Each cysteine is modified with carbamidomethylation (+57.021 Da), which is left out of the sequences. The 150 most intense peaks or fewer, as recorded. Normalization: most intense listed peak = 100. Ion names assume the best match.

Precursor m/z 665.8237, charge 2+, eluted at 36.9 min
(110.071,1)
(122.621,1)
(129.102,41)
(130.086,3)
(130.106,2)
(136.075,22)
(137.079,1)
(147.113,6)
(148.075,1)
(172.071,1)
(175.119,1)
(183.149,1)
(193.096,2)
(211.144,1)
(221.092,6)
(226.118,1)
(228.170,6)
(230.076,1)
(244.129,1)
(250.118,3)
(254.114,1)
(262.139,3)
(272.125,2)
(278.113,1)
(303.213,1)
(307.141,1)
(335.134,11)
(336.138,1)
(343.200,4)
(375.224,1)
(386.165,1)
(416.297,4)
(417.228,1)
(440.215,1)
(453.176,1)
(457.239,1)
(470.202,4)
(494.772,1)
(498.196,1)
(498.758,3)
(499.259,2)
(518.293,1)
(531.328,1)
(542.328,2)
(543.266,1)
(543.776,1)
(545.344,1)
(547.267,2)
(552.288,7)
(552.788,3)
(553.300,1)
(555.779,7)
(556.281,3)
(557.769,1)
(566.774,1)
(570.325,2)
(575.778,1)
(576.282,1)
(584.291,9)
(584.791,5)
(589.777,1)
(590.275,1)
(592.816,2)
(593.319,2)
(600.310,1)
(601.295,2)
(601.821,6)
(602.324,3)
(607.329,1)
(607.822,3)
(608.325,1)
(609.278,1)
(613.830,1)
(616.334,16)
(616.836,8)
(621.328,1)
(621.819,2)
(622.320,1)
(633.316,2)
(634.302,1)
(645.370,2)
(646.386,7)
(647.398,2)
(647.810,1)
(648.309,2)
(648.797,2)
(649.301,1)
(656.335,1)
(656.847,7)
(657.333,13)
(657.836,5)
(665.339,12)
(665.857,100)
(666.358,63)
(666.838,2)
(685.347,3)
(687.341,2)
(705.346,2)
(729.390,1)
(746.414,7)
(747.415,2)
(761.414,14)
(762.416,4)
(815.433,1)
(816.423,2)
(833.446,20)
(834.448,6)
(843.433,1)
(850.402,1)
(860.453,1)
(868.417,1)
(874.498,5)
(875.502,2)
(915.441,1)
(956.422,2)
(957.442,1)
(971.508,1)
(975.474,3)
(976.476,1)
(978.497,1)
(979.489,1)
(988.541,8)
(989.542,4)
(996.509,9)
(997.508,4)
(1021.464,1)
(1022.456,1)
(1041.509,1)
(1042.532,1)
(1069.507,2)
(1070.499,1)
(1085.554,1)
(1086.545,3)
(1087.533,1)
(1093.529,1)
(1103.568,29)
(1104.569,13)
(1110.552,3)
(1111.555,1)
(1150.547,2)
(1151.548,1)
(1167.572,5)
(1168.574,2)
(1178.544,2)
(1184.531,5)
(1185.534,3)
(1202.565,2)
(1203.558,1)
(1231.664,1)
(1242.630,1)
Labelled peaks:
ion	m/z
y_1 +K	147.113
y_2 +D	262.139
y_3 +L	375.224
y_4 +R	531.328
y_5 +N	645.370
y_6 +T	746.414
y_7 +S	833.446
y_7(2+)	417.228
y_8 +Y	996.509
y_8(2+)	498.758
y_9 +N	1110.552
y_9(2+)	555.779
y_10 +G	1167.572
y_10(2+)	584.291
b_2 +YG	221.092
b_3 +N	335.134
b_4 +Y	498.196
b_8	956.422
b_9 +L	1069.507
b_10 +D	1184.531
y_1-H2O	129.102
y_1-NH3	130.086
y_2-H2O	244.129
y_6-NH3	729.390
y_7-H2O	815.433
y_7-NH3	816.423
y_8-H2O	978.497
y_8-NH3	979.489
y_9-NH3	1093.529
y_9-NH3(2+)	547.267
y_10-NH3	1150.547
y_10-NH3(2+)	575.778
b_8-NH3(2+)	470.202
a_2	193.096
a_3	307.141
a_9	1041.509
internal NRLD	499.259
immonium Y	136.075
y_1-H2O iso1	130.106
immonium Y iso1	137.079
b_3 iso1	336.138
y_9(2+) iso1	556.281
y_10-NH3(2+) iso1	576.282
y_10(2+) iso1	584.791
y_6 iso1	747.415
y_7 iso1	834.448
y_8 iso1	997.508
y_9 iso1	1111.555
y_10-NH3 iso1	1151.548
y_10 iso1	1168.574
b_10 iso1	1185.534
Possible identities:
* YGNYSTNRLDK [0.99]
Modified residues: none | Formula: C57H87N17O20 | Mass error: +1.1 ppm | Matched intensity: 34% | Backbone bonds with an ion: 10 of 10 | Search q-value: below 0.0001 | Order taken from the database: none
Looks chimeric with: VKDNIDTELRK/2 at m/z 665.87, with b_2 228.170, y_2 303.213, b_3 343.200, y_3 416.297, b_4 457.239, b_5 570.325, y_5 646.386, b_6 685.347, y_6 761.414, y_7 874.498, b_8 915.441, y_8 988.541, y_9 1103.568, y_10 1231.664

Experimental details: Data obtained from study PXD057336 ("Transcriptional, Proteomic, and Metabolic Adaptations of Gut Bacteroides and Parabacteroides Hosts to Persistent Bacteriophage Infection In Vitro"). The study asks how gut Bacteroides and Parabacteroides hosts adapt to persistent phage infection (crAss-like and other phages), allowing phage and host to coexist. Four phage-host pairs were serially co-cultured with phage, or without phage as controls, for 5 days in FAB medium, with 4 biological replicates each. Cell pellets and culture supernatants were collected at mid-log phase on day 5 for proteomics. Peptides were generated by digestion with trypsin. The fragmentation method was HCD, and the measurements were made on Orbitrap Exploris 480.